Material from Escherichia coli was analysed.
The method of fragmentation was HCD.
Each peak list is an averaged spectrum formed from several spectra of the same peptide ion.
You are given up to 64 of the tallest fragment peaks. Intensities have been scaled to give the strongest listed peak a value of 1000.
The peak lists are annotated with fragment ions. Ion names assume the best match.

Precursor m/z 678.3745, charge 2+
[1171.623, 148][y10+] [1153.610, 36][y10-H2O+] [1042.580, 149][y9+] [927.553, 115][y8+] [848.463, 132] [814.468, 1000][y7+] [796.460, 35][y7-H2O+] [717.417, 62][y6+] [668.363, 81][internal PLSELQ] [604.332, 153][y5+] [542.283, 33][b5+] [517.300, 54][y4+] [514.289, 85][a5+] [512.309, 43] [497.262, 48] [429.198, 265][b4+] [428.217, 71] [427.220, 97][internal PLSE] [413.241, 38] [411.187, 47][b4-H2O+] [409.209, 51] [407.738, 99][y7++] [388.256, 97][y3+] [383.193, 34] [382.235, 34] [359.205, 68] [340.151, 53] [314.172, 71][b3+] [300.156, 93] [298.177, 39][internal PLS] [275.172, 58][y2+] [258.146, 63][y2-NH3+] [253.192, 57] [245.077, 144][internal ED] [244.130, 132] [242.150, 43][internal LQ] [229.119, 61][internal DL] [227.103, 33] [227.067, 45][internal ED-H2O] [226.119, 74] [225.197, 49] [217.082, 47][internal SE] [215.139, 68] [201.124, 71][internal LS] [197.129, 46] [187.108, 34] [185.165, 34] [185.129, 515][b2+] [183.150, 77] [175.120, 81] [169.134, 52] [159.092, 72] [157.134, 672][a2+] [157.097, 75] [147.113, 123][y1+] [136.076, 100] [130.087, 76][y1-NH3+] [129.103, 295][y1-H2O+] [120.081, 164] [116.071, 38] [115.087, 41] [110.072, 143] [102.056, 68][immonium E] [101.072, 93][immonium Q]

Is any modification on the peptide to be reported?
No, nothing to report.

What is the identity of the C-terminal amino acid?
Residue: lysine (K).

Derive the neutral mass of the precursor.
A neutral mass of 1354.734 Da follows from (m/z − 1.00728) × 2.

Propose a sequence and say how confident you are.
ALEDLPLSELQK
Confidence in the match: 99%